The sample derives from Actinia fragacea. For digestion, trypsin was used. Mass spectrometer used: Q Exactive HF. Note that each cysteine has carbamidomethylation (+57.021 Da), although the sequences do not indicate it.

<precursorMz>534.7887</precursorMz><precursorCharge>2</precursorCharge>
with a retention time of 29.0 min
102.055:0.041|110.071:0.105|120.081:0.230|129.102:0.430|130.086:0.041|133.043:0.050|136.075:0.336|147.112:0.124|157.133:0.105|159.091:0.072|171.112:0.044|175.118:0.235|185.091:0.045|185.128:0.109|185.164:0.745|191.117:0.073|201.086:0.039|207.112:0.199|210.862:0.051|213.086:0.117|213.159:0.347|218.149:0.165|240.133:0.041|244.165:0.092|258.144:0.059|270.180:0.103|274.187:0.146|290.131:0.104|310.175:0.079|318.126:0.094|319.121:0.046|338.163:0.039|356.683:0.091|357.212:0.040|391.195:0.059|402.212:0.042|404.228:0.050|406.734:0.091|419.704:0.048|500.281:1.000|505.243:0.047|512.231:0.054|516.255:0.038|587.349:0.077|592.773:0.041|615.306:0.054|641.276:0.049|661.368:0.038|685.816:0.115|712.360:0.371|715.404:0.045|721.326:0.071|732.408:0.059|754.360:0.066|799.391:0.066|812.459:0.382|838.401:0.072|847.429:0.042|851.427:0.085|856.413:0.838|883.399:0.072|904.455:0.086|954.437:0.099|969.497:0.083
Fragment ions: {"102.055": "E immonium", "171.112": "int(LG)", "175.118": "y1", "185.091": "int(SP)", "185.164": "a2", "213.086": "int(PD)", "213.159": "b2", "240.133": "int(LGS-H2O)", "258.144": "int(LGS)", "270.180": "b3", "274.187": "y2", "356.683": "y6++", "357.212": "b4", "391.195": "y7-H2O++", "419.704": "y8-H2O++", "500.281": "y4", "615.306": "y5", "712.360": "y6", "799.391": "y7", "838.401": "y8-H2O", "856.413": "y8", "969.497": "y9"}
Rank 1: VLGSPDPEVR (prob. 0.99)
PTMs: none; Molecular formula: C46H77N13O16; Calculated monoisotopic mass: 1067.5611 Da; Matched intensity: 52%; Cleavages seen: 8 of 9; From protein: Coatomer subunit beta (LOC116298079, A0A6P8IBR2); Protein positions: 329-338; Order not shown by the fragments: P7-E8